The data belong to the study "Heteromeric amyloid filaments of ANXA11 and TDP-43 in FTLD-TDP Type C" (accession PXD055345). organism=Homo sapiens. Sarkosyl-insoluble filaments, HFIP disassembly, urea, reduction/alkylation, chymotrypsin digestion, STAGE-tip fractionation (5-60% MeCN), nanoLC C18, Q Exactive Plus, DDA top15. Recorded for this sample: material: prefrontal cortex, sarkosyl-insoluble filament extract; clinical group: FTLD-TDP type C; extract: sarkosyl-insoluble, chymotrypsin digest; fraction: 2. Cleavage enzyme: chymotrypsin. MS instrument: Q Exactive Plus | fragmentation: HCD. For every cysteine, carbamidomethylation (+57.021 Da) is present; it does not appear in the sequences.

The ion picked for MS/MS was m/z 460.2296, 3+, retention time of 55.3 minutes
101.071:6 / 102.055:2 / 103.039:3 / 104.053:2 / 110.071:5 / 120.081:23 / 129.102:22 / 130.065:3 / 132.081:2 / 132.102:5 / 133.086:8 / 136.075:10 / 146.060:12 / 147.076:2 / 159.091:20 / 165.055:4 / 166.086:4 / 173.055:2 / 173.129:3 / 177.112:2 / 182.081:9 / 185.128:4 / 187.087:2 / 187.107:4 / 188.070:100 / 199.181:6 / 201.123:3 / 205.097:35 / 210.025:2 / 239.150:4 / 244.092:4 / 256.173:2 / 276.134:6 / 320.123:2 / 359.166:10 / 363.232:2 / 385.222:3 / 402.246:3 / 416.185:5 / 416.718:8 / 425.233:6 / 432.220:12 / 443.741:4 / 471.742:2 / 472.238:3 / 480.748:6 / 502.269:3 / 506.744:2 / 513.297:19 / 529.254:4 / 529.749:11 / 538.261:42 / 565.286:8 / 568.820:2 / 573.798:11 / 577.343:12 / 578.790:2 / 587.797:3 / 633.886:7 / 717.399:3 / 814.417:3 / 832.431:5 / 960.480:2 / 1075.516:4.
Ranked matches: {"VREKFGDQDVW": 0.99}
Elemental formula: C62H91N17O19 | Theoretical neutral mass: 1377.6677 Da | Precursor mass error: -0.5 ppm | Bonds covered: 7 of 10 | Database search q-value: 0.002 | Protein match: Large ribosomal subunit protein mL46 (MRPL46, Q9H2W6) | Protein's organism: Homo sapiens | Order taken from the database: V1-R2, K4-G6
Ions assigned:
imm Q	101.07
imm E	102.06
b2-NH3²⁺	120.08
imm W	159.09
y1-H2O	187.09
y1	205.10
b2-NH3	239.15
b2	256.17
int FGD	320.12
b3	385.22
b7²⁺	416.72
b8-H2O²⁺	471.74
b8-NH3²⁺	472.24
b8²⁺	480.75
b9-H2O²⁺	529.25
b9-NH3²⁺	529.75
b9²⁺	538.26
b10-H2O²⁺	578.79
b10²⁺	587.80
b6	717.40
b7-H2O	814.42
b7	832.43
b8	960.48
b9	1075.52